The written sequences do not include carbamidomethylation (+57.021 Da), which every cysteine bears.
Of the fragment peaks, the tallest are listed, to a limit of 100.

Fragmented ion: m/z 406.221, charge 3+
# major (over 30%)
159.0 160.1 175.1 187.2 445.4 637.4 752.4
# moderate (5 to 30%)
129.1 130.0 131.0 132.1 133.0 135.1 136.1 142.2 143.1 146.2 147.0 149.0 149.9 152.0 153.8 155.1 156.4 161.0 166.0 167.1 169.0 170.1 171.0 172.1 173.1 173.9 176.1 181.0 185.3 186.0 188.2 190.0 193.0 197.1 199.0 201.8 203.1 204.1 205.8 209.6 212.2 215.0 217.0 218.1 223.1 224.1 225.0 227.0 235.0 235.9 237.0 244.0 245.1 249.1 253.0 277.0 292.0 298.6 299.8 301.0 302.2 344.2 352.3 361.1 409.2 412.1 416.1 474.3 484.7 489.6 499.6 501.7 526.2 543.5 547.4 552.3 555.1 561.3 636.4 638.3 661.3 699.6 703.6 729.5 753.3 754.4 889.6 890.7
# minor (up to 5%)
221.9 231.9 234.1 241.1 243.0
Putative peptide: LTIHDYLWR, 0.99
Explained intensity: 32% | Bond coverage: 6 of 8 | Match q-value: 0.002 | Order not shown by the fragments: T2-I3, L7-W8
Peaks accounted for: 136.1 [immonium Y], 159.0 [immonium W], 175.1 [y1], 187.2 [a2], 197.1 [b2-H2O], 344.2 [y2-NH3], 445.4 [y6(2+)], 474.3 [y3], 552.3 [y8(2+)], 637.4 [y4], 752.4 [y5], 753.3 [y5 iso1]

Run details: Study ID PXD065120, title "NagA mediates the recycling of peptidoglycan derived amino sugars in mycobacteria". The sample is from Mycolicibacterium smegmatis. Sample conditions: material: whole cells; medium: Middlebrook 7H9; time: mid-exponential phase (OD600 0.8); genotype: nagA deletion mutant. The protein sample was treated with trypsin for digestion. Acquired on Orbitrap Fusion. Low-resolution MS/MS; allow 0.5 m/z on fragment masses.